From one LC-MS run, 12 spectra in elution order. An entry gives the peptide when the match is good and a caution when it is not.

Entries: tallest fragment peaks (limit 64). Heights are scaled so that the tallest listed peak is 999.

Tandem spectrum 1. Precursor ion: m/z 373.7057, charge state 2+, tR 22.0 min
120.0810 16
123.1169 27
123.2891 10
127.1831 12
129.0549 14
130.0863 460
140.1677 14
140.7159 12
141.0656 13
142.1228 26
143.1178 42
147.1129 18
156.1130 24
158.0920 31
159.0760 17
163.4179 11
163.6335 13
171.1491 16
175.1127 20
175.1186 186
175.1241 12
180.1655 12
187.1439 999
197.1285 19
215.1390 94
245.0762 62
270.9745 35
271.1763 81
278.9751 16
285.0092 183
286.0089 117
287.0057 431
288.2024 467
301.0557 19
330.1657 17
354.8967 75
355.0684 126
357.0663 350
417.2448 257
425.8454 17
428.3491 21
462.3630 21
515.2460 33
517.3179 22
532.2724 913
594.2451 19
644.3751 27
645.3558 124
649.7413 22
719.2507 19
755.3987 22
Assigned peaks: -
Likeliest peptide: no reliable match
Precursor neutral mass: 745.397 Da

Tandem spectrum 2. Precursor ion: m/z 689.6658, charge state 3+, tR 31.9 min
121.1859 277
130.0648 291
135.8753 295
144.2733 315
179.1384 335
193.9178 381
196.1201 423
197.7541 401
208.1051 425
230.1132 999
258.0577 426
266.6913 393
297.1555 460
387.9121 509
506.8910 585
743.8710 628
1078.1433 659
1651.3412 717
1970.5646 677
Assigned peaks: -
Likeliest peptide: no reliable match
Precursor neutral mass: 2065.976 Da

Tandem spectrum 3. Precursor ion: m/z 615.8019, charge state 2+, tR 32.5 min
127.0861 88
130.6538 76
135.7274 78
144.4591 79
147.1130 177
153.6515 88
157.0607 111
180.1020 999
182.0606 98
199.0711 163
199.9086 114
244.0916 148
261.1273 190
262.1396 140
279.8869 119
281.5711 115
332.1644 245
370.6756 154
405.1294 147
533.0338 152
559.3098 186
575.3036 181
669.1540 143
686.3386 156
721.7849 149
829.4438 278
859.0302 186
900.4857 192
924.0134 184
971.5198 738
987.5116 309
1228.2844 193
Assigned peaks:
m/z 147.1130: y1
m/z 244.0916: b2
m/z 262.1396: y2
m/z 575.3036: y5
m/z 686.3386: y6-17
m/z 987.5116: y9
Likeliest peptide: NENGLQVDVDK
Confidence: highly likely
Elemental formula: C50H83N15O21 | Organism: Candidatus Thiodictyon | Precursor neutral mass: 1229.589 Da

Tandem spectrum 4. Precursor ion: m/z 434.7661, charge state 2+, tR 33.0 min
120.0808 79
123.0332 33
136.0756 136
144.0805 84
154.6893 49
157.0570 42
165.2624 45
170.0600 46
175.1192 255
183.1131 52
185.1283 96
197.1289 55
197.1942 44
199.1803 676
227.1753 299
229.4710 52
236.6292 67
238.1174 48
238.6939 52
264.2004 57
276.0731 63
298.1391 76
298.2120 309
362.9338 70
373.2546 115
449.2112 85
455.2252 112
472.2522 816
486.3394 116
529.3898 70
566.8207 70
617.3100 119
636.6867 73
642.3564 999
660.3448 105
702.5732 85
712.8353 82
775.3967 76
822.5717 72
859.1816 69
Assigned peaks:
m/z 175.1192: y1
m/z 185.1283: int(IA)
m/z 197.1289: int(VP)
m/z 199.1803: a2
m/z 227.1753: b2
m/z 236.6292: y4^2
m/z 298.1391: int(PAE)
m/z 298.2120: b3
m/z 455.2252: y4-17
m/z 472.2522: y4
m/z 642.3564: y6
Likeliest peptide: IIAVPAER
Confidence: about even
Precursor neutral mass: 867.518 Da

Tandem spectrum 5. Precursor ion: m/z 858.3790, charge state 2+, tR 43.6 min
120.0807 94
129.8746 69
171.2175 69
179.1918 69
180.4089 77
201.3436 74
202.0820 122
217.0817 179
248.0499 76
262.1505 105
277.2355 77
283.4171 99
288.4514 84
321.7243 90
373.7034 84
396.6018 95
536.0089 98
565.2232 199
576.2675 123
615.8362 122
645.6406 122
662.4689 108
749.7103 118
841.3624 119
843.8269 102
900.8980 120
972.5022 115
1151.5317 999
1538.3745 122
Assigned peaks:
m/z 120.0807: immonium F
m/z 202.0820: int(SN)
m/z 217.0817: b2
m/z 262.1505: y2
m/z 565.2232: b5
m/z 576.2675: y10^2
m/z 841.3624: y7
m/z 1151.5317: y10
Likeliest peptide: SESNFPVNSYEAESR
Confidence: highly likely
Elemental formula: C72H106N20O29 | Organism: Candidatus Thiodictyon | Precursor neutral mass: 1714.743 Da

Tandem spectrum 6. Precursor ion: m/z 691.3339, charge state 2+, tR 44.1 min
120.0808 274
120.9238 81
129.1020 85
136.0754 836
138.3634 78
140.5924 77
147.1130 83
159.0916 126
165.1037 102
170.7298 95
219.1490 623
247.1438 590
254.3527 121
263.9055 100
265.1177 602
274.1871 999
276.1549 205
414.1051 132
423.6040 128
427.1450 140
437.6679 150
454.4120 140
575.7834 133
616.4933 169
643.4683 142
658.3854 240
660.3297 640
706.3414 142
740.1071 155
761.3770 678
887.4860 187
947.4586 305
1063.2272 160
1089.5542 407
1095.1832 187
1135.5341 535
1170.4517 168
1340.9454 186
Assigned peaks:
m/z 136.0754: immonium Y
m/z 265.1177: a2
m/z 274.1871: y2
m/z 658.3854: y6
m/z 887.4860: y8
m/z 1089.5542: y10
Likeliest peptide: YEDSTQLVGDVR
Confidence: more likely than not
Precursor neutral mass: 1380.653 Da

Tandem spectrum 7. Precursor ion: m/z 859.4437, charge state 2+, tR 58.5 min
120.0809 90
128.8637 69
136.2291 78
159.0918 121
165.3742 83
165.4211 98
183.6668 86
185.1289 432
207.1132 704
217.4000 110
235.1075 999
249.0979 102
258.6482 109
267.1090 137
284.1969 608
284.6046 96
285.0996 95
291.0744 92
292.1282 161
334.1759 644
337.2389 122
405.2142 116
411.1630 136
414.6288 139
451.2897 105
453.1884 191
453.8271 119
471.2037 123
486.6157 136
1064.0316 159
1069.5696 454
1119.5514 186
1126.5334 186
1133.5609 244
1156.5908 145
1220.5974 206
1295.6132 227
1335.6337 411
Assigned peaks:
m/z 185.1289: b2
m/z 284.1969: b3
m/z 1156.5908: y11-64
m/z 1220.5974: y11
m/z 1335.6337: y12
Likeliest peptide: IAVVDGPLNSSM[Oxidation]TEIR
Confidence: highly likely
Elemental formula: C72H124N20O26S | Organism: Candidatus Thiodictyon | Precursor neutral mass: 1716.873 Da

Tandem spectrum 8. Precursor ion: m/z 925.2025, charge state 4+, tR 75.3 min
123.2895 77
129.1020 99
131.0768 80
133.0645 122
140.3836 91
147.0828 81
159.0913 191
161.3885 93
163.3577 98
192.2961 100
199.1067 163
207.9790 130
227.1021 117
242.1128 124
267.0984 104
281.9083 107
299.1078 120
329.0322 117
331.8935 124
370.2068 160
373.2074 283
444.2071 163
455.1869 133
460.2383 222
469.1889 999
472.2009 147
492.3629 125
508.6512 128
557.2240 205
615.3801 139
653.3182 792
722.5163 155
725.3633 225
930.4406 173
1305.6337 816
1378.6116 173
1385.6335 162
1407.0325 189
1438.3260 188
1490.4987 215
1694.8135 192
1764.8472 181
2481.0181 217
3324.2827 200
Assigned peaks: -
Likeliest peptide: no confident match
Precursor neutral mass: 3696.781 Da

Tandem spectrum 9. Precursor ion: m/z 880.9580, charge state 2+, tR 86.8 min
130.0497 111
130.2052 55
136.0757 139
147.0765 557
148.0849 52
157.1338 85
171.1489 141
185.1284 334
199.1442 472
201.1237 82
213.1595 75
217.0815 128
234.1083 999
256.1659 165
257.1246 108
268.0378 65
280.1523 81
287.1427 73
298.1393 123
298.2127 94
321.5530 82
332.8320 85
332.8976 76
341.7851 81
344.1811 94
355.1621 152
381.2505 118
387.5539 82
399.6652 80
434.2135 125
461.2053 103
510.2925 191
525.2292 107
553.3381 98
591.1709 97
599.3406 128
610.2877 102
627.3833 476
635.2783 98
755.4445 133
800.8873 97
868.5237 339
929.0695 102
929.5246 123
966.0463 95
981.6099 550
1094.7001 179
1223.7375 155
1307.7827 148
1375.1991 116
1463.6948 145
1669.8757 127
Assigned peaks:
m/z 130.0497: y1-17
m/z 136.0757: immonium Y
m/z 147.0765: y1
m/z 171.1489: a2
m/z 199.1442: b2
m/z 217.0815: y2-17
m/z 234.1083: y2
m/z 298.1393: int(PEA)
m/z 298.2127: b3
m/z 344.1811: int(TEL)
m/z 355.1621: int(GPEA)
m/z 381.2505: b4-18
m/z 510.2925: b5-18
m/z 525.2292: y4
m/z 635.2783: y5-18
m/z 1463.6948: y13
Likeliest peptide: VVVTELGPEALQQYSQ
Confidence: highly likely
Elemental formula: C78H125N19O27 | Organism: Candidatus Thiodictyon | Precursor neutral mass: 1759.901 Da

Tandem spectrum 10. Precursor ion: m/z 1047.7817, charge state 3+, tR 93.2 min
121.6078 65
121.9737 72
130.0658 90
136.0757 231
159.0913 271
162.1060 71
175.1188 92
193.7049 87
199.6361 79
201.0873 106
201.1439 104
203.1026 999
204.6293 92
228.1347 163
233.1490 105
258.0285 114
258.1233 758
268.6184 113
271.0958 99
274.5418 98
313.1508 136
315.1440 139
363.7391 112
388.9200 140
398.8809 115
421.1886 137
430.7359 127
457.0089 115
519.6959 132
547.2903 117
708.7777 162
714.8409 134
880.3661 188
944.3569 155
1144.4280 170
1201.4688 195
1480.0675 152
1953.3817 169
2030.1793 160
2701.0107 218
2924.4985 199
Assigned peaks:
m/z 136.0757: immonium Y
m/z 159.0913: immonium W
m/z 175.1188: y1
m/z 258.1233: b2
m/z 421.1886: b3
m/z 880.3661: y7-64
m/z 944.3569: y7
m/z 1144.4280: y9
m/z 1201.4688: y10
Likeliest peptide: AWYPVWNAGSTYAMAAEAGAEMTM[Oxidation]M[Oxidation]ENR
Confidence: less likely
Other possibilities: AWYPVWNAGSTYAMAAEAGAEM[Oxidation]TMM[Oxidation]ENR, less likely; AWYPVWNAGSTYAMAAEAGAEM[Oxidation]TM[Oxidation]MENR, less likely
The doubt is over which residue is modified.
Precursor neutral mass: 3140.323 Da

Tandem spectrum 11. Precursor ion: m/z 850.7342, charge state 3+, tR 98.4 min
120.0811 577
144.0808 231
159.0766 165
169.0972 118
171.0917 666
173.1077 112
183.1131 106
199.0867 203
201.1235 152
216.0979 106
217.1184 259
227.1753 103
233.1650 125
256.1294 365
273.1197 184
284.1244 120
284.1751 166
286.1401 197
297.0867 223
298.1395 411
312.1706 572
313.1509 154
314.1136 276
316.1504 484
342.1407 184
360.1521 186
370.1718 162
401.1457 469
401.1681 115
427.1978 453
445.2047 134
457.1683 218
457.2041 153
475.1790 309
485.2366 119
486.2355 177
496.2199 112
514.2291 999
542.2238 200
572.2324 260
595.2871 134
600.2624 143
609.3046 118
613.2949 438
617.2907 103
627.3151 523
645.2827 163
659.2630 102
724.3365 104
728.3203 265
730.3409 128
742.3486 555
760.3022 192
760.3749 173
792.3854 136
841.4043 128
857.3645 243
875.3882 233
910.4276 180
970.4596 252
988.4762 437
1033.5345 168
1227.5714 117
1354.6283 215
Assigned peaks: -
Likeliest peptide: none found
Precursor neutral mass: 2549.181 Da

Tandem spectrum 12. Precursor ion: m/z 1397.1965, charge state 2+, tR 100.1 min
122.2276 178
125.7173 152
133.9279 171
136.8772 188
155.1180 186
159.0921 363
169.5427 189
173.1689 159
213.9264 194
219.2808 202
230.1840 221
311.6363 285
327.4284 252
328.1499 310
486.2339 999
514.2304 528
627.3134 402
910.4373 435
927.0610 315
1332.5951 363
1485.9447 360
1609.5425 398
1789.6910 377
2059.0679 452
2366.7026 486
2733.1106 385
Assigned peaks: -
Likeliest peptide: no reliable match
Precursor neutral mass: 2792.378 Da

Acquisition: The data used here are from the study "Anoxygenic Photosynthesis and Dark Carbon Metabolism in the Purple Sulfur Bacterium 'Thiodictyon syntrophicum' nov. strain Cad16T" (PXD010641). Material from Candidatus Thiodictyon syntrophicum str. Cad16 was analysed. Conditions of this sample: strain: Cad16T; genome: GCA_002813775.1; material: cells from in situ dialysis bag culture; medium: autotrophic Pfennig's medium II; setting: Lake Cadagno chemocline, in situ. Proteolytic enzyme: trypsin. Precursors were fragmented using HCD; instrument: Q Exactive.